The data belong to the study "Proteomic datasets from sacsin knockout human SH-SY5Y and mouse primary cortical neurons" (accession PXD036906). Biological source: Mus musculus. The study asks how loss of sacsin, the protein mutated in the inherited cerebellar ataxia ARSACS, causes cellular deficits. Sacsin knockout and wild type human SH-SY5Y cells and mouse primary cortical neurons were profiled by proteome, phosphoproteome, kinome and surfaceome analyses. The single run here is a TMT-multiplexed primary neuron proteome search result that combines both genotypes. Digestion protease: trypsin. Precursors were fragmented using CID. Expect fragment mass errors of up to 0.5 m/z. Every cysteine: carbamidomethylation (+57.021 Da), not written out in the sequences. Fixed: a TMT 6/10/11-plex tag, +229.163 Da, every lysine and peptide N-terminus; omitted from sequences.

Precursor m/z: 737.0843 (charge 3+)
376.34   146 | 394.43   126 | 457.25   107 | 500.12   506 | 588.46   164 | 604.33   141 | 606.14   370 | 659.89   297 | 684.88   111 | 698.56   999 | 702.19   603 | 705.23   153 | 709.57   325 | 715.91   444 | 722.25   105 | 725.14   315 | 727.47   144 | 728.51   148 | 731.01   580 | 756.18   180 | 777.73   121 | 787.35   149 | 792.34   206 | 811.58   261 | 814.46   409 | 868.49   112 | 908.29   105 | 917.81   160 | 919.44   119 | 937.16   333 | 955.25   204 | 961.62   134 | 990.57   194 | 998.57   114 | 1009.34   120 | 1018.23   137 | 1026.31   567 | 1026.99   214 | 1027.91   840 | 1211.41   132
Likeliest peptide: AAYQEVFKPENVSLR (almost certain, 99%)
Formula: C95[13C]8H163N23[15N]2O28
Monoisotopic mass: 2208.2308 Da
Error: +0.1 ppm
Share of listed intensity explained: 39%
Bond coverage: 9 of 14
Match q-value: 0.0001
Source protein: Nonsense-mediated mRNA decay factor SMG5 (Smg5, Q6ZPY2)
Protein's organism: Mus musculus
Neutral mass: 2208.231 Da
Marked peaks: 457.25 -> y4-NH3, 588.46 -> y5, 659.89 -> y9^2+, 698.56 -> b8^2+, 709.57 -> y10^2+, 731.01 -> p-H2O^3+, 792.34 -> b5, 811.58 -> b10^2+, 814.46 -> y7, 868.49 -> b11^2+, 919.44 -> y13^2+, 955.25 -> y14^2+, 961.62 -> b13^2+, 1009.34 -> b14-H2O^2+, 1018.23 -> b14^2+